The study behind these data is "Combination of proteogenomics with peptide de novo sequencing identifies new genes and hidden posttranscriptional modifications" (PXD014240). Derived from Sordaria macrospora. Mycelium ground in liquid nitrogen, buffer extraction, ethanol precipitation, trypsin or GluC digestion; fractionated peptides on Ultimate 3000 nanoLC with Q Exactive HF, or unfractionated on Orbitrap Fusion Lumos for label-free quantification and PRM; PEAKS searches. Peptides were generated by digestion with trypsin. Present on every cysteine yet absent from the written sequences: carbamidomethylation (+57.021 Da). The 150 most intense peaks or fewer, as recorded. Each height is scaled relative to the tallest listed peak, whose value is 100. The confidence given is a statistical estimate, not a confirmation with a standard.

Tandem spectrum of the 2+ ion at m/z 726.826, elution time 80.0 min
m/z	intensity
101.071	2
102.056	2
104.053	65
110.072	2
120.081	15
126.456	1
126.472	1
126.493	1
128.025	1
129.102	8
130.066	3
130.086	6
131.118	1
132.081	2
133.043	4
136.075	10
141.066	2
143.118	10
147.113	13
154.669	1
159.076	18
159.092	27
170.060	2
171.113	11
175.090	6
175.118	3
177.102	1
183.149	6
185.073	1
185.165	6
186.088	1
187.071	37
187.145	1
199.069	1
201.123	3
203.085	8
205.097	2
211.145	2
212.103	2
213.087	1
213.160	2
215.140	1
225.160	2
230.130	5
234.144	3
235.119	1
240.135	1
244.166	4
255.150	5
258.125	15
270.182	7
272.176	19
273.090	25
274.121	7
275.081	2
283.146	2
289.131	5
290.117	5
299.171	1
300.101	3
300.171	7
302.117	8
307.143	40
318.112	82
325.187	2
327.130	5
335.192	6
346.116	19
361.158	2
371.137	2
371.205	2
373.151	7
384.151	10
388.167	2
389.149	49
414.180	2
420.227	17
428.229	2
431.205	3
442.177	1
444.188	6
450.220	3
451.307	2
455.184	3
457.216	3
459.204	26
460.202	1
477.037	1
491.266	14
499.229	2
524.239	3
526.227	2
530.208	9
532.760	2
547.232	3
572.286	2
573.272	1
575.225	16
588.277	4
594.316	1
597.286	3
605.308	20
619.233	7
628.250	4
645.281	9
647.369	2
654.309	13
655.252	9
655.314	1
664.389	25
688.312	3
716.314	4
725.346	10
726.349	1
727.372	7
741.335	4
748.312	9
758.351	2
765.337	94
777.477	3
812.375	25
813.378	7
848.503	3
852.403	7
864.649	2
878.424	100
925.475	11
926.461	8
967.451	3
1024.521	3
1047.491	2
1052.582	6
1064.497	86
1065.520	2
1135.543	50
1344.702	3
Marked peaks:
147.113	y1 +K
307.143	y2 +C
420.227	y3 +L
491.266	y4 +A
605.308	y5 +N
765.337	y6 +C
878.424	y7 +I
1064.497	y8 +W
1135.543	y9 +A
187.071	b2 +DA
318.112	b3 +M
389.149	b4 +A
575.225	b5 +W
688.312	b6 +I
129.102	y1-H2O
130.086	y1-NH3
289.131	y2-H2O
588.277	y5-NH3
748.312	y6-NH3
431.205	y7-NH3(2+)
524.239	y8-NH3(2+)
300.101	b3-H2O
371.137	b4-H2O
159.076	a2
290.117	a3
547.232	a5
175.090	internal AM-CO
186.088	internal NA
203.085	internal AM
230.130	internal AW-CO
258.125	internal AW
272.176	internal WI-CO
274.121	internal IC
275.081	internal CN
299.171	internal NAL
300.171	internal WI
346.116	internal CNA
371.205	internal AWI
388.167	internal ICN
459.204	internal ICNA
460.202	internal WIC
104.053	M immonium
133.043	C(cam) immonium
159.092	W immonium
Assignment: DAMAWICNALCK 99%
Modifications: only the fixed ones
Calculated monoisotopic mass: 1451.6360 Da
Explained intensity: 68%
Bond coverage: 10 of 11
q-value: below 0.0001
Species: Sordaria macrospora
Precursor neutral mass: 1451.637 Da